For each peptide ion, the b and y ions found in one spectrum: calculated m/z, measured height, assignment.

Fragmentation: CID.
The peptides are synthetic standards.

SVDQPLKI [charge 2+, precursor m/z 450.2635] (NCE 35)
768.425: 47% "b7"
713.419: 100% "y6"
640.330: 39% "b6"
598.392: 8% "y5"
527.246: 2% "b5"
470.334: 30% "y4"
430.193: 25% "b4"
406.747: 4% "y7^2+"
384.716: 27% "b7^2+"
373.281: 5% "y3"
357.213: 7% "y6^2+"
302.135: 8% "b3"
260.197: 26% "y2"
187.108: 30% "b2"
132.102: 6% "y1"

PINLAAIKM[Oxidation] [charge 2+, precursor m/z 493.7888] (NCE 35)
889.518: 6% "y8"
821.524: 35% "b8"
776.433: 100% "y7"
693.429: 32% "b7"
662.391: 15% "y6"
580.345: 24% "b6"
549.307: 51% "y5"
509.308: 15% "b5"
478.269: 56% "y4"
445.262: 13% "y8^2+"
438.271: 79% "b4"
411.266: 28% "b8^2+"
407.232: 30% "y3"
388.720: 10% "y7^2+"
331.699: 4% "y6^2+"
325.187: 28% "b3"
294.148: 41% "y2"
275.157: 1% "y5^2+"
211.144: 56% "b2"
166.053: 39% "y1"

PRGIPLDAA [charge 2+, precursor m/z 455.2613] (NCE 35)
820.468: 2% "b8"
749.430: 18% "b7"
634.404: 8% "b6"
486.256: 22% "y5"
424.267: 25% "b4"
410.737: 100% "b8^2+"
406.735: 1% "y8^2+"
375.219: 29% "b7^2+"
317.705: 1% "b6^2+"
276.119: 2% "y3"
161.092: 5% "y2"

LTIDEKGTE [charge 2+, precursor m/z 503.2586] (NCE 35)
892.426: 10% "y8"
858.457: 12% "b8"
791.378: 100% "y7"
700.388: 2% "b6"
678.294: 44% "y6"
572.293: 2% "b5"
563.267: 13% "y5"
446.717: 12% "y8^2+"
443.250: 7% "b4"
434.225: 4% "y4"
429.732: 8% "b8^2+"
396.193: 15% "y7^2+"
328.223: 1% "b3"
249.108: 1% "y2"
215.139: 28% "b2"
148.060: 3% "y1"

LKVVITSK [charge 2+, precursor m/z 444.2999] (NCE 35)
774.508: 3% "y7"
741.487: 7% "b7"
654.455: 1% "b6"
646.413: 100% "y6"
553.407: 3% "b5"
547.345: 23% "y5"
387.758: 17% "y7^2+"
371.247: 2% "b7^2+"
341.255: 9% "b3"
335.193: 5% "y3"
323.710: 2% "y6^2+"
242.186: 26% "b2"
234.145: 2% "y2"
224.642: 2% "y4^2+"
147.113: 2% "y1"